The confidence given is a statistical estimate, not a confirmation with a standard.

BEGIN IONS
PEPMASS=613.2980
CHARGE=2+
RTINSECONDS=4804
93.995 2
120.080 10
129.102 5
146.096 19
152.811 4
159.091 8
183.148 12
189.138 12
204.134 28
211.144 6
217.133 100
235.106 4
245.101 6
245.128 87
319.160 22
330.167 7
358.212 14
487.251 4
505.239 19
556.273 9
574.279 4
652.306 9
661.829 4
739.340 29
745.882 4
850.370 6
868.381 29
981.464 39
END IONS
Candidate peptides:
  [+26.0157]-FALESFWDGK - 0.85
  anything else - 0.15
PTMs: an acetaldehyde adduct on the N-terminus
Interpreted peaks:
Imm-F 120.080
y1-H2O 129.102
a1 146.096
Imm-W 159.091
y2 204.134
a2 217.133
int(SF) 235.106
b2 245.128
y3 319.160
int(LES) 330.167
b3 358.212
b4 487.251
y4 505.239
b5-H2O 556.273
y5 652.306
y6 739.340
y7-H2O 850.370
y7 868.381
y8 981.464

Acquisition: organism=Arabidopsis thaliana. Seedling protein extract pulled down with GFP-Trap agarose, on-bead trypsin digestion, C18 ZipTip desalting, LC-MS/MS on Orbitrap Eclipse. Digest: trypsin. Tandem mass spectra were obtained on Orbitrap Eclipse by means of HCD fragmentation.